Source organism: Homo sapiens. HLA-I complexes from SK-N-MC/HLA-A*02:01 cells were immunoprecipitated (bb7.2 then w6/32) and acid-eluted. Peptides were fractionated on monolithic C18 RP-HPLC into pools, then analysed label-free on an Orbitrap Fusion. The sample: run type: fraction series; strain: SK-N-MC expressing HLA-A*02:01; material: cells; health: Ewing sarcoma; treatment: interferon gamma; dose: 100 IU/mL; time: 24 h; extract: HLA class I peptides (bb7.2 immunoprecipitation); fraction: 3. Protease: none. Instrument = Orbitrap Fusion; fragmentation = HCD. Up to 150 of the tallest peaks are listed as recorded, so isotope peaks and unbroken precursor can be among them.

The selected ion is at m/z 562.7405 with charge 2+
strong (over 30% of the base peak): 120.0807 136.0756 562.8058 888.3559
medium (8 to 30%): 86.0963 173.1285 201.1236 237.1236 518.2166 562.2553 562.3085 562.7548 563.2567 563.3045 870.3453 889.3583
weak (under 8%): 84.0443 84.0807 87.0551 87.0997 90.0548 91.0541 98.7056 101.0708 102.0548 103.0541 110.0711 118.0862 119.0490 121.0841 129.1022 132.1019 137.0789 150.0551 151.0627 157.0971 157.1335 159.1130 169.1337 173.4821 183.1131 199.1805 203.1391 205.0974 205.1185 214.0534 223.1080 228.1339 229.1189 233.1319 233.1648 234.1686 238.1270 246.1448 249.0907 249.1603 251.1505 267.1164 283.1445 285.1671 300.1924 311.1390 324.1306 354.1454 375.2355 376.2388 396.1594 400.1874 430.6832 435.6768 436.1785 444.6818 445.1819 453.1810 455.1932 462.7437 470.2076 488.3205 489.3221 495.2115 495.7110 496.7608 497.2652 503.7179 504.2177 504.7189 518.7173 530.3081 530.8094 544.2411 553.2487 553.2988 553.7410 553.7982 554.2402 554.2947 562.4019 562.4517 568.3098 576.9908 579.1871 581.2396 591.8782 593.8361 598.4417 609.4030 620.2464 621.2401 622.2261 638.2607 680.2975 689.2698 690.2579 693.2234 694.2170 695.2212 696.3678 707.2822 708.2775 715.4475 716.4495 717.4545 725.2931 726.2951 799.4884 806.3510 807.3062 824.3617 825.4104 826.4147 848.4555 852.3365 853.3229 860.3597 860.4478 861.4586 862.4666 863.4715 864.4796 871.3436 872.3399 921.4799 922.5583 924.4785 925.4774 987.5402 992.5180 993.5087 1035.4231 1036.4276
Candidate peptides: {"TM(ox)FGQGSYFA": "99%"}
Mods: oxidation on M2
Formula: C51H69N11O16S
Theoretical neutral mass: 1123.4644 Da
Bonds covered: 8 of 9
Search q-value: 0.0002
From protein: Protein mono-ADP-ribosyltransferase TIPARP (TIPARP, Q7Z3E1)
Residues: 557-566
Protein's organism: Homo sapiens
Measured neutral mass: 1123.466 Da
Order not shown by the fragments: T1-M2
Ions assigned: y1 at 90.0548, y2 at 237.1236, y3 at 400.1874, y5 at 544.2411, b2 at 249.0907, b3 at 396.1594, b4 at 453.1810, b5 at 581.2396, b6 at 638.2607, b7 at 725.2931, b8 at 888.3559, b9 at 1035.4231, b6-H2O at 620.2464, b6-NH3 at 621.2401, b7-H2O at 707.2822, b8-CH4SO at 824.3617, b8-H2O at 870.3453, a5 at 553.2487, a8 at 860.3597, int FG at 205.0974, int YF-CO at 283.1445, int YF at 311.1390, int GSYF at 455.1932, Imm-Q-NH3 at 84.0443, Imm-Q at 101.0708, Imm-F at 120.0807, Imm-Y at 136.0756, Imm-F isotope at 121.0841, Imm-Y isotope at 137.0789, y2 isotope at 238.1270, b7 isotope at 726.2951, b8-H2O isotope at 871.3436, b8-H2O 2nd isotope at 872.3399, b8 isotope at 889.3583, b9 isotope at 1036.4276